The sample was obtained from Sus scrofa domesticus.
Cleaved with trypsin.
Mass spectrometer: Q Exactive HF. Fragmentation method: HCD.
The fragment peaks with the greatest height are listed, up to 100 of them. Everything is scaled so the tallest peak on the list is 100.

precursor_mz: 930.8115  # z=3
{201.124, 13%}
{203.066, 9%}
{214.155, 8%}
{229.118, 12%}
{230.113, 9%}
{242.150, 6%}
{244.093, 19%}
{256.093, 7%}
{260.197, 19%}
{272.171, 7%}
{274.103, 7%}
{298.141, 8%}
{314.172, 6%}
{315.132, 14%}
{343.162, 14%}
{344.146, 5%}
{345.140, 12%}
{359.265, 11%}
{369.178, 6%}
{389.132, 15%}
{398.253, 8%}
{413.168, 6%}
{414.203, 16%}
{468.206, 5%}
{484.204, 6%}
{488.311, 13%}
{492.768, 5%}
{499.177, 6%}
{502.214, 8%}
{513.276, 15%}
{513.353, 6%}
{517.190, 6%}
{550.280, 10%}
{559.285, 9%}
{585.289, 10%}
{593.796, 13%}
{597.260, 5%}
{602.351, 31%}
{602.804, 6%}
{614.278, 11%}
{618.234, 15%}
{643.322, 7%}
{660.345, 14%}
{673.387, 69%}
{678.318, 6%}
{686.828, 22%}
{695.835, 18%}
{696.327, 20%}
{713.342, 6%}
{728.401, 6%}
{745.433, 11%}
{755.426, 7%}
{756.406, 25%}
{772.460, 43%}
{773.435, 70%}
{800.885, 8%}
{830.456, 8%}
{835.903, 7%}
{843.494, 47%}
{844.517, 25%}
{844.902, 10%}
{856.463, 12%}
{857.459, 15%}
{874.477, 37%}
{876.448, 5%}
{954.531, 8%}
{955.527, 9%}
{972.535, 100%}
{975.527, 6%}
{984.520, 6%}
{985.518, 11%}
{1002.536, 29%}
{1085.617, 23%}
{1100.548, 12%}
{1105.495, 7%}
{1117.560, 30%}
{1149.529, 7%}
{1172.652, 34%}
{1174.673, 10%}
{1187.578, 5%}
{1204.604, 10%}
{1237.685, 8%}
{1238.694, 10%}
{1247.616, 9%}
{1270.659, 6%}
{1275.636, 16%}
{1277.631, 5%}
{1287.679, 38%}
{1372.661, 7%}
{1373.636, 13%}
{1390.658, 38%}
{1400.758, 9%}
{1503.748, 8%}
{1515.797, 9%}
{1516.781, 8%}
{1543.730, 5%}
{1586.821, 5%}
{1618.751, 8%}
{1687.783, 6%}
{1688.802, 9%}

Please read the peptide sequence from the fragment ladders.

Neutral precursor mass: 2789.413 Da, from m/z 930.8115 at charge 3+.

Stepping through the y ions from the C-terminus, beginning from water plus a proton (19.018):
y2 260.197: +241.179 = a gap consistent with K + L/I
y3 359.265: +99.068 = V
y4 488.311: +129.046 = E
y5 602.351: +114.040 = N
y6 673.387: +71.036 = A
y7 772.460: +99.073 = V
y8 843.494: +71.034 = A
y9 972.535: +129.041 = E
y10 1085.617: +113.082 = L/I
y11 1172.652: +87.035 = S
y12 1287.679: +115.027 = D
y13 1400.758: +113.079 = L/I
y14 1515.797: +115.039 = D
y15 1586.821: +71.024 = A
The whole peptide (MH+) lies 1203.60 above the last y ion, matching a gap of unknown composition

Stepping through the b ions from the N-terminus, beginning from a proton (1.007):
b2 242.150: +241.143 = a gap consistent with L/I + Q
b3 398.253: +156.103 = R
b4 513.276: +115.023 = D
b5 660.345: +147.069 = F
b6 773.435: +113.090 = L/I
b7 874.477: +101.042 = T
b8 1002.536: +128.059 = Q
b9 1117.560: +115.024 = D
b10 1204.604: +87.044 = S
b11 1275.636: +71.032 = A
b12 1390.658: +115.022 = D
b13 1503.748: +113.090 = L/I

Sequence with mass gaps: <gap 241.143>RDFLTQDSADLDSLEAVANEV<gap 241.179>. Each L may be isoleucine.

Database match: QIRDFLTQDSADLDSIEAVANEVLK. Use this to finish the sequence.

241.143: QI, 241.143 by calculation
241.179: LK, 241.179 by calculation
Calculated mass 2789.408 Da; observed 2789.413 Da.

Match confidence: 99%
Peak identities:
m/z 260.197: y2 +LK
m/z 359.265: y3 +V
m/z 488.311: y4 +E
m/z 602.351: y5 +N
m/z 673.387: y6 +A
m/z 772.460: y7 +V
m/z 843.494: y8 +A
m/z 972.535: y9 +E
m/z 1085.617: y10 +I
m/z 1172.652: y11 +S
m/z 1287.679: y12 +D
m/z 1400.758: y13 +L
m/z 1515.797: y14 +D
m/z 1586.821: y15 +A
m/z 242.150: b2 +QI
m/z 398.253: b3 +R
m/z 513.276: b4 +D
m/z 660.345: b5 +F
m/z 773.435: b6 +L
m/z 874.477: b7 +T
m/z 1002.536: b8 +Q
m/z 1117.560: b9 +D
m/z 559.285: b9++
m/z 1204.604: b10 +S
m/z 602.804: b10++
m/z 1275.636: b11 +A
m/z 1390.658: b12 +D
m/z 695.835: b12++
m/z 1503.748: b13 +L
m/z 1618.751: b14 +D
m/z 954.531: y9-H2O
m/z 1270.659: y12-NH3
m/z 643.322: b5-NH3
m/z 755.426: b6-H2O
m/z 756.406: b6-NH3
m/z 856.463: b7-H2O
m/z 857.459: b7-NH3
m/z 984.520: b8-H2O
m/z 985.518: b8-NH3
m/z 492.768: b8-H2O++
m/z 1100.548: b9-NH3
m/z 550.280: b9-H2O++
m/z 1187.578: b10-NH3
m/z 593.796: b10-H2O++
m/z 1372.661: b12-H2O
m/z 1373.636: b12-NH3
m/z 686.828: b12-H2O++
m/z 800.885: b14-H2O++
m/z 1687.783: b15-H2O
m/z 844.902: b15-NH3++
m/z 214.155: a2
m/z 745.433: a6
m/z 201.124: int. SI
m/z 203.066: int. DS
m/z 229.118: int. DL
m/z 230.113: int. TQ
m/z 244.093: int. QD
m/z 256.093: int. DSA-H2O
m/z 274.103: int. DSA
m/z 314.172: int. IEA
m/z 315.132: int. ANE
m/z 343.162: int. NEV
m/z 344.146: int. DLD
m/z 345.140: int. TQD
m/z 389.132: int. DSAD
m/z 955.527: y9-H2O M+1